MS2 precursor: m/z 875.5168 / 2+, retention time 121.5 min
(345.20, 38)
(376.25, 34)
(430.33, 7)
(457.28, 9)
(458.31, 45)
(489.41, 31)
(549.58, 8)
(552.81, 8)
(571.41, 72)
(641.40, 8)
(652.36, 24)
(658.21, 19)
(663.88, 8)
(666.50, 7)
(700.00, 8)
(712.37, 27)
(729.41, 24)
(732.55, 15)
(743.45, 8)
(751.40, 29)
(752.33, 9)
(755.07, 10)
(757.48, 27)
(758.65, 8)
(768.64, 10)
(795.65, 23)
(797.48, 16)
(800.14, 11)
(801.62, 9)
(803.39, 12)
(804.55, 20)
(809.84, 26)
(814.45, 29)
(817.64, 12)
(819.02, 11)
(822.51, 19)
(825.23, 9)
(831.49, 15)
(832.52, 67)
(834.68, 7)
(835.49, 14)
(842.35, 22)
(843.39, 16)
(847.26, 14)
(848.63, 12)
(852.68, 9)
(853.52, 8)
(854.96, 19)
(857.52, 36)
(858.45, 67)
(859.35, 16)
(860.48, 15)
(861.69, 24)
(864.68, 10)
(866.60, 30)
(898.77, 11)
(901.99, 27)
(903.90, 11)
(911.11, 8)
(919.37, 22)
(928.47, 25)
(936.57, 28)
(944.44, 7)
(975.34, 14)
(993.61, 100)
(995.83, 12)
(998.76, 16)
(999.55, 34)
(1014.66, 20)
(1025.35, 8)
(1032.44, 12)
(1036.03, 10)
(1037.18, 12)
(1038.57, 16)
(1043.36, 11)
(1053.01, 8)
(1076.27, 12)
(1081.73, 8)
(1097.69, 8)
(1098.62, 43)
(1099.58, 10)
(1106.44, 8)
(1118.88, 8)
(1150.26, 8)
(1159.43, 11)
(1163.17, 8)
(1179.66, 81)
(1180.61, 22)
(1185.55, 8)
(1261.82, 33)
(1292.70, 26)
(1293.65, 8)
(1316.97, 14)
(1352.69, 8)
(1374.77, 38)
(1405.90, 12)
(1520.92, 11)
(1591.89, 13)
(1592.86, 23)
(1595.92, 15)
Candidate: [TMT6plex]-DLLWGNAVYLK[TMT6plex] [99%]
PTMs: a TMT 6/10/11-plex tag on the N-terminus and a TMT 6/10/11-plex tag on K11
Error: -2.3 ppm
Intensity explained: 46%
Cleavages seen: 10 of 10
Protein match: Kinesin-like protein KIF1B (KIF1B, O60333)
Measured neutral mass: 1749.019 Da
Fragment assignments:
993.61,y(7)
1179.66,y(8)
571.41,b(3)
458.31,b(2)
1098.62,b(8)
345.20,b(1)
1374.77,b(10)
376.25,y(1)
999.55,b(7)
1261.82,b(9)
489.41,y(2)
866.60,parent-H2O++
814.45,b(5)
751.40,y(4)
936.57,y(6)
757.48,b(4)
1292.70,y(9)
928.47,b(6)
652.36,y(3)
729.41,a(4)
1180.61,y(8) isotope
822.51,y(5)
1405.90,y(10)
1099.58,b(8) isotope
752.33,y(4) isotope
1293.65,y(9) isotope
758.65,b(4) isotope
1081.73,b(8)-NH3
430.33,a(2)

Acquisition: The sample was taken from Homo sapiens. Sample details: fraction: 5. The peptides result from digestion with trypsin. Acquired on Orbitrap Fusion Lumos with CID. MS2 resolution: low (0.5 m/z tolerance).